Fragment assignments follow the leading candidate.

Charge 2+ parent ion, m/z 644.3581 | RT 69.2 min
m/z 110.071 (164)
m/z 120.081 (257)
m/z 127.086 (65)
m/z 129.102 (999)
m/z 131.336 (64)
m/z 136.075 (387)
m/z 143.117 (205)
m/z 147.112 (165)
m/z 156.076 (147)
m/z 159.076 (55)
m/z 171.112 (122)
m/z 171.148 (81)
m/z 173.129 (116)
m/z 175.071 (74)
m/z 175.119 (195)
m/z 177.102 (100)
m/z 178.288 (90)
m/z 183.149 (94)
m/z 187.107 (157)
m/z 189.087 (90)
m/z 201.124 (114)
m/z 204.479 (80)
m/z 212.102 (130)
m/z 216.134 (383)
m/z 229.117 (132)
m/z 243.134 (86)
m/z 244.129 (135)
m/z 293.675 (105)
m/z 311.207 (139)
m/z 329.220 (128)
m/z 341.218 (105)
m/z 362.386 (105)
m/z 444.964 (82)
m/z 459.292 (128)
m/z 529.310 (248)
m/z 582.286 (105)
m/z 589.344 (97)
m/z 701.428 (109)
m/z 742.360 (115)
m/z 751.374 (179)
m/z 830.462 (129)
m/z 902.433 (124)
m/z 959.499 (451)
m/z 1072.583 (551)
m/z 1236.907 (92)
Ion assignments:
  147.112 y1
  459.292 y4
  701.428 y6
  830.462 y7
  959.499 y8
  1072.583 y9
  216.134 b2
  329.220 b3
  129.102 y1-H2O
  201.124 y2-NH3
  311.207 b3-H2O
Peptide: SKLEELEQLAK
Probability: 99%
Modified residues: none
Monoisotopic mass: 1286.7082 Da
Bonds covered: 6 of 10
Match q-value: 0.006
Order not shown by the fragments: S1-K2, L6-E7, Q8-A10

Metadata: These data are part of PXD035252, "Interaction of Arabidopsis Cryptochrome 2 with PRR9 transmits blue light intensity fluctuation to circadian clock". Sample source (organism): Arabidopsis thaliana. Sample conditions: genotype: PRR9:PRR9-GFP transgenic; material: seedlings; treatment: blue light 40 µmol m-2 s-1; time: 5 h blue light from ZT0 (ZT5); medium: MS medium with 3% sucrose; extract: GFP-Trap immunoprecipitation of PRR9-GFP, on-bead trypsin digest. Protein digestion was performed with trypsin. MS/MS on Orbitrap Fusion Lumos, fragmentation by HCD.